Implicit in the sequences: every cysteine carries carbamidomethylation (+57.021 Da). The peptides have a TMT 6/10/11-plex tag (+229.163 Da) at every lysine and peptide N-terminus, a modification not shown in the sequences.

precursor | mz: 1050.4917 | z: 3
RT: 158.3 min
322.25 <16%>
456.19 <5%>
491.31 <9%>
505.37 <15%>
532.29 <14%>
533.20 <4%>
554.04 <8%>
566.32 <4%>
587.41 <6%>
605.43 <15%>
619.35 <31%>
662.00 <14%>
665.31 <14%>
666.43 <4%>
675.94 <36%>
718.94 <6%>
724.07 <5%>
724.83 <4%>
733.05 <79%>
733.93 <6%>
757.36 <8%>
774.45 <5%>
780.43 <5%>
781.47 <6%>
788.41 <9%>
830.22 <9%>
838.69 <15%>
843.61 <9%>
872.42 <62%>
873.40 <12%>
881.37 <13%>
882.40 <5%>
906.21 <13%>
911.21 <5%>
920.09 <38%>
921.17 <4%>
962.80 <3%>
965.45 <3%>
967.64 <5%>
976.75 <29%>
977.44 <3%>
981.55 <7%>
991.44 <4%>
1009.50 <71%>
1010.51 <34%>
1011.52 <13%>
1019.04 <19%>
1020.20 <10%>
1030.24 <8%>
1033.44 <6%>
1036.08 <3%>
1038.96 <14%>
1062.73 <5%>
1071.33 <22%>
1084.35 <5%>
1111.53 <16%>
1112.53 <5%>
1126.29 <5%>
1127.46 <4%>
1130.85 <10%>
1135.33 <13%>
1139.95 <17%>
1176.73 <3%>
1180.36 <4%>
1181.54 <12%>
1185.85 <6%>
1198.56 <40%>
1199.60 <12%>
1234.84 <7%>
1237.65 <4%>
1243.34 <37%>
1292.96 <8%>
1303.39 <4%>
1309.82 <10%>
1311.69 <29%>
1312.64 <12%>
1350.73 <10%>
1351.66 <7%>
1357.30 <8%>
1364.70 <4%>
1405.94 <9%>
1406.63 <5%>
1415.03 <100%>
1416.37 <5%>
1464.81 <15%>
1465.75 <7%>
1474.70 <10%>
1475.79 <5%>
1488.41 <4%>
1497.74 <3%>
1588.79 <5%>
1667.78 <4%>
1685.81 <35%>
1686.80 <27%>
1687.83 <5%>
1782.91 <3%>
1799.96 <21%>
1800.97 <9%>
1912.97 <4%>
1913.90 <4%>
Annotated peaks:
y2 +FR: 322.25
y4 +ED: 566.32
y5 +V: 665.31
y6 +D: 780.43
y7 +T: 881.37
y8 +E: 1010.51
y9 +T: 1111.53
y10 +S: 1198.56
y11 +L: 1311.69
y12 +Y: 1474.70
y13 +N: 1588.79
y14 +P: 1685.81
y14^2: 843.61
y15 +N: 1799.96
y16 +I: 1912.97
y18^2 +PM: 1071.33
y19^2 +H: 1139.95
y22^2 +PQD: 1309.82
b3 +STN: 532.29
b5 +PQ: 757.36
b6 +D: 872.42
b7 +H: 1009.50
b7^2: 505.37
b9 +PM: 1237.65
b9^2: 619.35
b10 +I: 1350.73
b10^2: 675.94
b11 +N: 1464.81
b11^2: 733.05
b12^2 +P: 781.47
b13^2 +N: 838.69
b14^2 +Y: 920.09
b15^2 +L: 976.75
b18^2 +STE: 1135.33
b20^2 +TD: 1243.34
b22^2 +VE: 1357.30
b23^2 +D: 1415.03
b24^2 +F: 1488.41
y10-17: 1181.54
y14-18: 1667.78
b7-18: 991.44
b15-18^2: 967.64
b19-18^2: 1176.73
b23-18^2: 1405.94
a7: 981.55
b3 M+1: 533.20
y5 M+1: 666.43
b6 M+1: 873.40
y7 M+1: 882.40
y8 M+1: 1011.52
y9 M+1: 1112.53
y10 M+1: 1199.60
y11 M+1: 1312.64
b10 M+1: 1351.66
b11 M+1: 1465.75
y12 M+1: 1475.79
y14 M+1: 1686.80
y15 M+1: 1800.97
y16 M+1: 1913.90
First choice: STNPQDHPMINPNYLSTETDVEDFR [firm, 99%]
Modified residues: only the fixed ones
Formula: C132[13C]4H206N35[15N]O48S
Error: -2.5 ppm
Share of listed intensity explained: 79%
Residues whose order the peaks leave open: S1-N3, P4-Q5, P8-M9

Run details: Sample organism: Rattus norvegicus. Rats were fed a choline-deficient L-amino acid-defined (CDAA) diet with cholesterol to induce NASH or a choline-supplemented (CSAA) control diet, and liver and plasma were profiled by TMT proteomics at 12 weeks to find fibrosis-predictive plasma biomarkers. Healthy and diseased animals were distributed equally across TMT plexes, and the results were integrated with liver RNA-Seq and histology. Recorded for this sample: strain: Han Wistar (RjHan:WI); time: 12 weeks on diet; diet: CDAA and CSAA animals mixed in one TMT plex. Proteins were digested with trypsin. Spectra from Orbitrap Fusion Lumos, fragmentation method CID. Fragment tolerance: 0.5 m/z.